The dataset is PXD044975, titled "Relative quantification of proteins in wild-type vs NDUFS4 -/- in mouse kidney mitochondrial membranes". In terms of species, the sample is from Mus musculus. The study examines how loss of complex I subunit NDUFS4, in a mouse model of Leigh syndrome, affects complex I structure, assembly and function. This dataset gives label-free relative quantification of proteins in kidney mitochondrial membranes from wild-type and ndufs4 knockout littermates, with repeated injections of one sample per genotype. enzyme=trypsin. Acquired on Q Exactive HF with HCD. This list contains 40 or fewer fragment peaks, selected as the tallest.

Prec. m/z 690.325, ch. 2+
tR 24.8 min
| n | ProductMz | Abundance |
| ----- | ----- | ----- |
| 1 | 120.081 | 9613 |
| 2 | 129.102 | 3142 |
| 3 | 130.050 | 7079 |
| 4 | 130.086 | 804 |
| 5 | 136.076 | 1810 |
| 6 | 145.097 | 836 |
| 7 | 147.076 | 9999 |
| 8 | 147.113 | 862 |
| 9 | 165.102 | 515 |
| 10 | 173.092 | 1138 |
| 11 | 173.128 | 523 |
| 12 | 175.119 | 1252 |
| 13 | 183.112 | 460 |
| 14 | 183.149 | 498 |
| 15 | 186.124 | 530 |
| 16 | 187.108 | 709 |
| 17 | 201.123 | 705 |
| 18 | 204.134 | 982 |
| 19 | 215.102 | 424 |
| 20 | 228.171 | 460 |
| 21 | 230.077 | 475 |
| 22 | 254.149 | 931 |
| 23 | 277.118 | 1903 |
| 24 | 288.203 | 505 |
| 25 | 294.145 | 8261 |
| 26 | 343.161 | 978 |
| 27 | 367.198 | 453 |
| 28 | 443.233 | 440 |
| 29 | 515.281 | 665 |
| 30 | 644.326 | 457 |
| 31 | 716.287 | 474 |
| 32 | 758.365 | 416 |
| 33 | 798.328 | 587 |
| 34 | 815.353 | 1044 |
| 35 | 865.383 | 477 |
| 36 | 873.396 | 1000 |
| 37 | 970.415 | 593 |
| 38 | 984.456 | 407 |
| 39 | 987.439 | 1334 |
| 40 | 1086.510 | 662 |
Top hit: ATVKDENDNVFQ (near certain, 99%)
Modifications: none
Calculated mass: 1378.6365 Da
Explained intensity: 74%
Bonds covered: 8 of 11
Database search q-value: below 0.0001
Cleavage: one end was not made by the enzyme
Fragment matches:
  147.076 y1
  294.145 y2
  173.092 b2
  515.281 b5
  644.326 b6
  758.365 b7
  873.396 b8
  987.439 b9
  1086.510 b10
  130.050 y1-NH3
  277.118 y2-NH3
  254.149 b3-H2O
  970.415 b9-NH3
  145.097 a2
  173.128 int. TV-CO
  183.112 int. TV-H2O
  201.123 int. TV
  228.171 int. VK
  230.077 int. ND
  120.081 immonium F